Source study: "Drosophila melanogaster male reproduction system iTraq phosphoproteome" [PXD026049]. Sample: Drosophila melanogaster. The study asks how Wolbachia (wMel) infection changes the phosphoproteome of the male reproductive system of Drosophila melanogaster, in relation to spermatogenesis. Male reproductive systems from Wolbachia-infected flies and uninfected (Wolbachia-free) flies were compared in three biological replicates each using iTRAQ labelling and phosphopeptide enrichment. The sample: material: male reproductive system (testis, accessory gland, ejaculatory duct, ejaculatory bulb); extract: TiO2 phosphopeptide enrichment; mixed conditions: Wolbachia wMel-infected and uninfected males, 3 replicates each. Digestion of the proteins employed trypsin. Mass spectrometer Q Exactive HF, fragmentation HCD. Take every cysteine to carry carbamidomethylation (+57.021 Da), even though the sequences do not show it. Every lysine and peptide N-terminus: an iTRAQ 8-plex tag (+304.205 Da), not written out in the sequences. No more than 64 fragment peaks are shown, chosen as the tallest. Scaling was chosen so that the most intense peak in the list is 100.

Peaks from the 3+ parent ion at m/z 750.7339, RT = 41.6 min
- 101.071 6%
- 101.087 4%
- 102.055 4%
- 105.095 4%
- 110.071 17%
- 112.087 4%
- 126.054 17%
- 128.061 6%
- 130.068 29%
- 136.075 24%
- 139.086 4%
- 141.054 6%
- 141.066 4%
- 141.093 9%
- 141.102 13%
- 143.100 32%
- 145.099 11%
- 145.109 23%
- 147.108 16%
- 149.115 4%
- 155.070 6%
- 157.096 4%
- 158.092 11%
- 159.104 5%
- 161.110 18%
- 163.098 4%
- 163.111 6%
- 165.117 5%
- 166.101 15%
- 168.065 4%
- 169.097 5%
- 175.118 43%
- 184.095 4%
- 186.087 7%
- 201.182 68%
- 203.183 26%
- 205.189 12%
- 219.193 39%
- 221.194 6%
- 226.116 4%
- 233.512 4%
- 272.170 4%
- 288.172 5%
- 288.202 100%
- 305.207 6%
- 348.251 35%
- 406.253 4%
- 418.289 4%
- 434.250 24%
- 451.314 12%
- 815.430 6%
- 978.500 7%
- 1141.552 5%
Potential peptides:
1. EKNEYYGQLNDLR	0.99
PTMs: only the fixed ones; Precursor error: -4.6 ppm; Stretches of unproven order: K2-E4, G7-D11
Fragment ions:
- 175.118: y1
- 288.202: y2
- 815.430: y7
- 978.500: y8
- 1141.552: y9
- 434.250: b1
- 158.092: y1-NH3
- 406.253: a1
- 101.071: imm. Q
- 102.055: imm. E
- 112.087: imm. R-NH3
- 136.075: imm. Y